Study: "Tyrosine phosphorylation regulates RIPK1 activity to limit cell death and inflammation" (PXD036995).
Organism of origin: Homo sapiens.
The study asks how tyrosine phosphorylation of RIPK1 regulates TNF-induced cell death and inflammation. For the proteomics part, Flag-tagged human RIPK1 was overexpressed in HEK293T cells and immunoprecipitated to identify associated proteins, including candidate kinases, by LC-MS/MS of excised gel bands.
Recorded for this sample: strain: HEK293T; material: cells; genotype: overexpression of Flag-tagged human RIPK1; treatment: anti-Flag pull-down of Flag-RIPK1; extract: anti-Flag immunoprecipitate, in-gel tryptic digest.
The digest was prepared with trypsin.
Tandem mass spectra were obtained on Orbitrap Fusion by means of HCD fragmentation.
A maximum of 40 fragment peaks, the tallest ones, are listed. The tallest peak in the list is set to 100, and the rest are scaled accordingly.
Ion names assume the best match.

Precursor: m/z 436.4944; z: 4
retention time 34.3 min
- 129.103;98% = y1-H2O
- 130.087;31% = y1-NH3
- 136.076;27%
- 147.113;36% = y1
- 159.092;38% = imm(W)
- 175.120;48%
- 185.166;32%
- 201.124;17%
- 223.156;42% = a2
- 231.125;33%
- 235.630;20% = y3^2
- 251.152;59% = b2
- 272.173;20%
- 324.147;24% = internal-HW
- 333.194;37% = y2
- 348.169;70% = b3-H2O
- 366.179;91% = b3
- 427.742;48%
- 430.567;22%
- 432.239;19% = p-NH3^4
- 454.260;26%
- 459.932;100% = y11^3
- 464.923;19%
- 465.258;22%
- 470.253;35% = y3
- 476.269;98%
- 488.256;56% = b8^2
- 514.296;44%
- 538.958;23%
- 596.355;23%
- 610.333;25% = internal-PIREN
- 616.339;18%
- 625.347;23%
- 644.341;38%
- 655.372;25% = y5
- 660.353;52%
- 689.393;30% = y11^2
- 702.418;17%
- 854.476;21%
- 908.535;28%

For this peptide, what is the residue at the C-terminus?
K, that is, lysine.

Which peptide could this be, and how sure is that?
HLDPIRENLGKHWK, 99%

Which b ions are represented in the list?
b2, b3 and b8.